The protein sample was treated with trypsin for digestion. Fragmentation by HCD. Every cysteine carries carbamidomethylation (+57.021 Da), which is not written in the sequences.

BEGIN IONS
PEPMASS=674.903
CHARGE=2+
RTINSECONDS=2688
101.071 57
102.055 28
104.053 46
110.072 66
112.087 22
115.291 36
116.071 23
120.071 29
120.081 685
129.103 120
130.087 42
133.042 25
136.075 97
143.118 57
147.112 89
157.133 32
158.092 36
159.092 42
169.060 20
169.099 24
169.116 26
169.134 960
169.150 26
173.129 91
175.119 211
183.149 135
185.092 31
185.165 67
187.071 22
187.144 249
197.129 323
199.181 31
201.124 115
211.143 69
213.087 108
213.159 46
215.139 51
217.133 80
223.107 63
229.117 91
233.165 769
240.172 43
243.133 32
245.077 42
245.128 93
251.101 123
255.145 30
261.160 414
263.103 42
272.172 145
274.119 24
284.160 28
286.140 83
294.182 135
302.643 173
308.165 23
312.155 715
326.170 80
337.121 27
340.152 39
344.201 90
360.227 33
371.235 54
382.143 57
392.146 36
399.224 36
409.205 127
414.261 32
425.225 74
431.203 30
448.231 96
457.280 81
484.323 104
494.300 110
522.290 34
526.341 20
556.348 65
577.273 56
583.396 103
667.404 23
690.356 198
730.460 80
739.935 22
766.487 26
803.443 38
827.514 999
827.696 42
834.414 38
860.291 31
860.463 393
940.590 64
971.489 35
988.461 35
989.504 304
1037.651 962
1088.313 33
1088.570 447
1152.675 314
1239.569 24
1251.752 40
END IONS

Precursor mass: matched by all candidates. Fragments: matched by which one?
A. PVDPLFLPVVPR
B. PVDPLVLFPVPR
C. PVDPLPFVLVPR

Option C. b and y ion matches: 13 for A, 13 for B and 16 for C.

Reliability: confident, 99%
Ions assigned:
112.087 Imm-R-NH3
120.081 Imm-F
158.092 y1-NH3
169.134 a2
175.119 y1
183.149 internal PL-CO
185.092 internal DP-CO
185.165 internal VL-CO
197.129 b2
211.143 internal PL
213.087 internal DP
213.159 internal VL
217.133 internal PF-CO
245.128 internal PF
255.145 y2-NH3
272.172 y2
284.160 a3
312.155 b3
326.170 internal DPL
360.227 internal FVL
371.235 y3
409.205 b4
414.261 y7^2
457.280 internal LPFV
484.323 y4
494.300 a5
522.290 b5
556.348 internal PFVLV
583.396 y5
730.460 y6
827.514 y7
940.590 y8
1037.651 y9
1152.675 y10
1251.752 y11